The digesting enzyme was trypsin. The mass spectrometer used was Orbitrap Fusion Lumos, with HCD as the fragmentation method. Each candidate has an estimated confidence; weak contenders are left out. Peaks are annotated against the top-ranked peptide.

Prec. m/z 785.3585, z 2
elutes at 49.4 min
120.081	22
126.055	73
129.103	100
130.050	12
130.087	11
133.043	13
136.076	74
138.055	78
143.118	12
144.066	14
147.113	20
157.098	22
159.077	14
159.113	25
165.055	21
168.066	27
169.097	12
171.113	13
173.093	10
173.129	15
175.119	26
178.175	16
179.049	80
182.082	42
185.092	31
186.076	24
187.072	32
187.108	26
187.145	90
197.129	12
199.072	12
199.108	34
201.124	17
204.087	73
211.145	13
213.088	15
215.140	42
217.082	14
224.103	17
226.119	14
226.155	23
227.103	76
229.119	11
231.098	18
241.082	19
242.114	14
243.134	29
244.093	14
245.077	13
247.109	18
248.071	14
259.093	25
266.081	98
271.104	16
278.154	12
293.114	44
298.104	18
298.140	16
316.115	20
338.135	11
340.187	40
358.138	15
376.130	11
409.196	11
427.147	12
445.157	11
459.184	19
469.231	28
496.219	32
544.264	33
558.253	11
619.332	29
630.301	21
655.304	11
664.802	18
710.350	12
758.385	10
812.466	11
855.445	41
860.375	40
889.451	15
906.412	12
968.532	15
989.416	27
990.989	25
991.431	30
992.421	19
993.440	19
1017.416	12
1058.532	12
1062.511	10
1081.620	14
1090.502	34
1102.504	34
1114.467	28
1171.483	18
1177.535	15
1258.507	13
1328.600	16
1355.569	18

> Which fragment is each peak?
179.049 = y1 +C(cam), 266.081 = y2 +S, 1017.416 = y9, 1114.467 = y10 +P, 1171.483 = y11 +G, 1355.569 = y13 +PS, 215.140 = b2 +TL, 248.071 = y2-H2O, 197.129 = b2-H2O, 187.145 = a2, 133.043 = imm(C(cam))

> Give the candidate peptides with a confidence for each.
* TLPSGPPGHTMEVSC(cam): almost certain

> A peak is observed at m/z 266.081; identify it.
At m/z 266.081: y2, corresponding to the last 2 residues (SC), charge 1+.

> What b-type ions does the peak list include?
b2.

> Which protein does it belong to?
Protein NDRG2 (Ndrg2, Q9QYG0, Mus musculus), residues 357 to 371.

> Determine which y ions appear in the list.
y1, y2, y9, y10, y11 and y13.